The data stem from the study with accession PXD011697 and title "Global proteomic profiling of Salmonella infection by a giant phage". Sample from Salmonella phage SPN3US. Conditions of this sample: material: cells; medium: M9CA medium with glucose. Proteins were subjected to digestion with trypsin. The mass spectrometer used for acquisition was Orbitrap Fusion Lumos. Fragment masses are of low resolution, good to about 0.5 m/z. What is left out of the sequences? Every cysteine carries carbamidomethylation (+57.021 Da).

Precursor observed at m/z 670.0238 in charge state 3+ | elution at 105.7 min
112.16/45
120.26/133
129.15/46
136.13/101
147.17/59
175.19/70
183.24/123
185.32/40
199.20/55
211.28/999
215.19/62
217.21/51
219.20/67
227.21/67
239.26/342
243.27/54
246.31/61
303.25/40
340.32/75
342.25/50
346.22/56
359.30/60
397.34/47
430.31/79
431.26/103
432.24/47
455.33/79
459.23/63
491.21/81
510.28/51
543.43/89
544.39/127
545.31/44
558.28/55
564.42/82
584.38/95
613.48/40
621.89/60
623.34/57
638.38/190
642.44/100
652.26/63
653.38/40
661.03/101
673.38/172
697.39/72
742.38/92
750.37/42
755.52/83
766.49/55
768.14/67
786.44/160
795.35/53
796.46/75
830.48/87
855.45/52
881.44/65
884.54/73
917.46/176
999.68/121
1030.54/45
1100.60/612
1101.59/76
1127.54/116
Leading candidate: FAADLSYLPLMLELQQR
Match confidence: 0.99
Mods: none
Chemical formula: C92H146N22O26S
Theoretical neutral mass: 2007.0499 Da
Share of listed intensity explained: 22%
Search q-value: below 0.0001
Precursor neutral mass: 2007.050 Da
Order not shown by the fragments: F1-A2, A3-L8
Ion assignments: 136.13 = imm(Y) | 175.19 = y1 | 219.20 = b2 | 303.25 = y2 | 431.26 = y3 | 459.23 = y7^2 | 544.39 = y4 | 545.31 = y4 iso1 | 564.42 = y9^2 | 673.38 = y5 | 750.37 = b7-18 | 786.44 = y6 | 881.44 = b8 | 917.46 = y7 | 1030.54 = y8 | 1127.54 = y9